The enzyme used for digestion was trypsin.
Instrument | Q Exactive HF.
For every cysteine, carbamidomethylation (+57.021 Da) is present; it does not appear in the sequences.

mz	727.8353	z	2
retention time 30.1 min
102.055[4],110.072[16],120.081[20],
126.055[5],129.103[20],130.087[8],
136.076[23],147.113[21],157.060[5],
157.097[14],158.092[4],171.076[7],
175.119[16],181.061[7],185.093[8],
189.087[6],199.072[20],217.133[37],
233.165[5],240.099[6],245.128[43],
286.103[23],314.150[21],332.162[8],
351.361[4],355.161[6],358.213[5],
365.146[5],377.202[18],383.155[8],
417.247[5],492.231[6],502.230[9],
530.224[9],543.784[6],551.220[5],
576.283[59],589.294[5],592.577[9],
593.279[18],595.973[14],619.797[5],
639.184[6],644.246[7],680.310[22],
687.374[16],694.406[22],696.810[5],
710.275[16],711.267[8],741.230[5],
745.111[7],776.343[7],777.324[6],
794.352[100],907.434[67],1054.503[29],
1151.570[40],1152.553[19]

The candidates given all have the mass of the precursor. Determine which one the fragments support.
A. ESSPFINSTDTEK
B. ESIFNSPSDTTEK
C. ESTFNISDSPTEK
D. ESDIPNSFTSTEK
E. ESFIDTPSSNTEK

A, ESSPFINSTDTEK. Matched ions (b and y): 11 for A, 5 for B, 3 for C, 3 for D and 3 for E.

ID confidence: confident
Ion assignments: 794.352 y7, 907.434 y8, 576.283 y10++, 245.128 int(PF), 1151.570 y10, 217.133 int(PF-CO), 1054.503 y9, 286.103 b3-H2O, 680.310 y6, 147.113 y1, 314.150 int(SPF-H2O), 129.103 y1-H2O, 199.072 b2-H2O, 120.081 F immonium, 377.202 y3, 593.279 y5, 157.097 int(SP-CO), 530.224 b5-H2O, 383.155 b4-H2O, 185.093 int(SP), 332.162 int(SPF), 130.087 y1-NH3, 776.343 y7-H2O, 189.087 a2, 777.324 y7-NH3, 492.231 y4, 619.797 y11++, 358.213 int(PFI), 102.055 a1